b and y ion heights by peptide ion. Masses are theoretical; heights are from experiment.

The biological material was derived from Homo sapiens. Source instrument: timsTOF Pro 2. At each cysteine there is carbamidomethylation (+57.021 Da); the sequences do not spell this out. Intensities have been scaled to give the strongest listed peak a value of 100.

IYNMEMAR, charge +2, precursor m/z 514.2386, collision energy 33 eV
246.1561 43 y2
277.1547 48 b2
377.1966 43 y3
506.2391 31 y4
637.2796 100 y5
751.3226 77 y6
914.3859 36 y7

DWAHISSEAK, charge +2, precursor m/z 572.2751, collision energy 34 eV
510.2096 99 b4
521.2566 83 y5
623.2936 68 b5
634.3406 65 y6
771.3995 61 y7
842.4366 59 y8
1028.5160 100 y9

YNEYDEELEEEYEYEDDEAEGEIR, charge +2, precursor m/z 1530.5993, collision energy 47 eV
603.3097 69 y5
1033.4432 100 y9
1162.4858 25 y10
1454.5918 26 y12
1606.6068 24 b12

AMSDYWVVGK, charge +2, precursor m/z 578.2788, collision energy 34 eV
402.2711 64 y4
588.3504 45 y5
751.4138 89 y6
853.3549 50 b7
866.4407 59 y7
952.4233 100 b8
953.4727 58 y8

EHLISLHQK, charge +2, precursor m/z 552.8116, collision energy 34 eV
267.1088 100 b2
380.1928 42 b3
493.2769 17 b4
580.3090 61 b5
612.3464 56 y5
693.3930 78 b6
725.4304 41 y6
838.5145 20 y7

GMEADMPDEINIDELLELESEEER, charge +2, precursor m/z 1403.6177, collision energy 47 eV
778.3214 97 y6
891.4054 79 y7
976.3387 16 b9
1020.4480 31 y8
1089.4227 100 b10
1133.5321 46 y9

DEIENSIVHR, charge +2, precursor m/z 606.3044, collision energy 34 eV
245.0768 58 b2
312.1779 53 y2
411.2463 29 y3
487.2035 43 b4
524.3303 56 y4
611.3624 70 y5
725.4053 61 y6
854.4479 43 y7
967.5320 100 y8

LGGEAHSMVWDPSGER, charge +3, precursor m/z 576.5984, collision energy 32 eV
361.1830 67 y3
448.2150 67 y4
545.2678 100 y5
565.2729 34 b6
650.7906 61 y11^2
660.2947 30 y6
783.3454 40 b8
807.8519 30 y15^2
846.3741 33 y7
882.4138 45 b9
945.4424 42 y8
1076.4829 16 y9
1163.5150 47 y10
1183.5200 33 b11